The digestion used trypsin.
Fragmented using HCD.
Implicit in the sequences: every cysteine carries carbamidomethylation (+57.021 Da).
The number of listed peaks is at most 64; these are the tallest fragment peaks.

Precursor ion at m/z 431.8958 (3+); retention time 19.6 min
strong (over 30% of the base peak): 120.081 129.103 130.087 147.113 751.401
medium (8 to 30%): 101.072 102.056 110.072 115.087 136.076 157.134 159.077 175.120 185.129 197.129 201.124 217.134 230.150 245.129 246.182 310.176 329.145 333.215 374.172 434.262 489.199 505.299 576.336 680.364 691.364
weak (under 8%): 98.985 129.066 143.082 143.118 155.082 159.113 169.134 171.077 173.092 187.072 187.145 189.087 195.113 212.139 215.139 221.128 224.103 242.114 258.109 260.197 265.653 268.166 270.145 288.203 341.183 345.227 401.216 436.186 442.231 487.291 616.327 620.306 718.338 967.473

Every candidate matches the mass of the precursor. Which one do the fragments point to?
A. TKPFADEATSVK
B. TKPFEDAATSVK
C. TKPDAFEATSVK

TKPFEDAATSVK, labeled B. Matched fragment ions of the b and y series: 7 for A, 10 for B and 8 for C.

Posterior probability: 0.99
Fragment ions:
  129.103 y1-H2O
  147.113 y1
  120.081 imm F
  130.087 y1-NH3
  434.262 y4
  489.199 PFED internal
  102.056 imm E
  505.299 y5
  333.215 y3
  246.182 y2
  374.172 PFE internal
  576.336 y6
  310.176 b3-NH3
  691.364 y7
  230.150 b2
  212.139 b2-H2O
  258.109 DAA internal
  718.338 b6
  487.291 y5-H2O
  967.473 y9